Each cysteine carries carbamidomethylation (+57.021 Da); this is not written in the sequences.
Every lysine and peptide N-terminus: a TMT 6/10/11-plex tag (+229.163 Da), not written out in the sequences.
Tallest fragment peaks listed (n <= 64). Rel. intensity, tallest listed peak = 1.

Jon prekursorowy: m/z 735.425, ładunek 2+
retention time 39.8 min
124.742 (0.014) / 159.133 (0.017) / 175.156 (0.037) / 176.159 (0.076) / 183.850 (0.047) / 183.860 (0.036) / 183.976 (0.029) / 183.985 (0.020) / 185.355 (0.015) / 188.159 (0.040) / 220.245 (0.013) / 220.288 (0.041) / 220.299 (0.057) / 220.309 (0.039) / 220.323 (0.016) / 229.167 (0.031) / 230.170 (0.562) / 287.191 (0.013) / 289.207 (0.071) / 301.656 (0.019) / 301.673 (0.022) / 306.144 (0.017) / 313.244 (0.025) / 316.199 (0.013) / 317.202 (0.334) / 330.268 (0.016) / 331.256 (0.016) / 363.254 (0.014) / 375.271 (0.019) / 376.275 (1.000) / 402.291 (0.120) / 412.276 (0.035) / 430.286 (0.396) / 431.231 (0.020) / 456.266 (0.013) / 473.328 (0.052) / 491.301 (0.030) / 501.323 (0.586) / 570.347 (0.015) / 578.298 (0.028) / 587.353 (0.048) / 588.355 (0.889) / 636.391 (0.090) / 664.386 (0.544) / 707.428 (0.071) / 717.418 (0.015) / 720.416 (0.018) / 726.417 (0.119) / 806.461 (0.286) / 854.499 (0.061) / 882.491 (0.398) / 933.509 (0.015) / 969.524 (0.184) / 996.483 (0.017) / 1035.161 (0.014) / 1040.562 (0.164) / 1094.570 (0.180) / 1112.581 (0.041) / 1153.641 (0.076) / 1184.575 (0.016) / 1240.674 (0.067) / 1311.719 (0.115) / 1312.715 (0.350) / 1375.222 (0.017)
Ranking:
* SLAYAFPDK (0.99)
Theoretical neutral mass: 1468.8332 Da; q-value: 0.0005
Peaks accounted for: 230.170 whole tag | 289.207 a1 | 306.144 internal AYA | 317.202 b1 | 376.275 y1 | 402.291 a2 | 412.276 b2-18 | 430.286 b2 | 473.328 a3 | 491.301 y2 | 501.323 b3 | 570.347 y3-18 | 588.355 y3 | 636.391 a4 | 664.386 b4 | 717.418 b5-18 | 726.417 parent-18(2+) | 806.461 y5 | 854.499 a6 | 882.491 b6 | 969.524 y6 | 1040.562 y7 | 1094.570 b8 | 1153.641 y8

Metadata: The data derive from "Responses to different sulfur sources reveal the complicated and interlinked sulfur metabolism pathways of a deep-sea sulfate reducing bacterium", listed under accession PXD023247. The material is from Oceanidesulfovibrio marinus. Conditions of this sample: run type: fraction series; strain: CS1; material: cells. Enzyme used for proteolysis: trypsin. Instrument: Q Exactive Plus, HCD.